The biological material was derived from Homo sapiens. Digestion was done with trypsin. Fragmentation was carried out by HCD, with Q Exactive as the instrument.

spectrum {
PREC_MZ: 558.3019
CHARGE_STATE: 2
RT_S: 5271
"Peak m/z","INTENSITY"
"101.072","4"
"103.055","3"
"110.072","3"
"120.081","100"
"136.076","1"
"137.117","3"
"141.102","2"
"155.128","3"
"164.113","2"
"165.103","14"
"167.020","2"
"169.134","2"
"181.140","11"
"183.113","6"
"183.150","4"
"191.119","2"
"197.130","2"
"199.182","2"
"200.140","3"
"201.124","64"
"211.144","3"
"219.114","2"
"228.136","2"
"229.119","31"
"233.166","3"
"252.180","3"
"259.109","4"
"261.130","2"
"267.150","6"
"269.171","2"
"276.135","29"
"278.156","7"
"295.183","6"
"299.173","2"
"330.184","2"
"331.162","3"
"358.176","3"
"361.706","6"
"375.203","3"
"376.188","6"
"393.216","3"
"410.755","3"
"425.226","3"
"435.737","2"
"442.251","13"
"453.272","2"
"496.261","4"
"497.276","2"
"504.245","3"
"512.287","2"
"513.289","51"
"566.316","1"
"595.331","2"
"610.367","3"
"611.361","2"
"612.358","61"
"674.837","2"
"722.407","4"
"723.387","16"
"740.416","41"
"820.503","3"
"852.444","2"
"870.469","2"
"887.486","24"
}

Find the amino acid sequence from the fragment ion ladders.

A neutral mass of 1114.589 Da follows from the precursor at m/z 558.3019 with charge 2+.

y ladder, read from the C-terminal end, beginning with water plus a proton (19.018):
y1 181.140: +162.122 = R(+6.02)
y2 295.183: +114.043 = N
y3 442.251: +147.068 = F
y4 513.289: +71.038 = A
y5 612.358: +99.069 = V
y6 740.416: +128.058 = Q
y7 887.486: +147.070 = F
Mass difference, last y ion to MH+: 228.11 = a gap, perhaps D + L/I, or E + V, or M + P

b-ion ladder, read starting at the N-terminus, from a single proton (1.007):
b2 229.119: +228.112 = a gap, perhaps D + L/I, or E + V, or M + P
b3 376.188: +147.069 = F
b4 504.245: +128.057 = Q

Sequence with mass gaps: [gap 228.112]FQVAFNR(+6.02).

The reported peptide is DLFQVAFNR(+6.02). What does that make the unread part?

228.112 = DL (calculated 228.111)
Its calculated mass is 1114.587 Da, and the precursor gives 1114.589.

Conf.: almost certain
Fragment matches: [(120.081, "imm F"), (201.124, "a2"), (612.358, "y5"), (513.289, "y4"), (740.416, "y6"), (229.119, "b2"), (276.135, "int. FQ"), (887.486, "y7"), (723.387, "y6-NH3"), (442.251, "y3"), (181.140, "y1"), (278.156, "y2-NH3"), (295.183, "y2"), (376.188, "b3"), (101.072, "imm Q"), (496.261, "y4-NH3"), (425.226, "y3-NH3"), (200.140, "int. QV-CO"), (358.176, "b3-H2O"), (375.203, "int. FQV"), (504.245, "b4"), (595.331, "y5-NH3"), (228.136, "int. QV"), (191.119, "int. AF-CO"), (164.113, "y1-NH3"), (219.114, "int. AF"), (435.737, "y7-NH3 2+"), (299.173, "int. QVA")]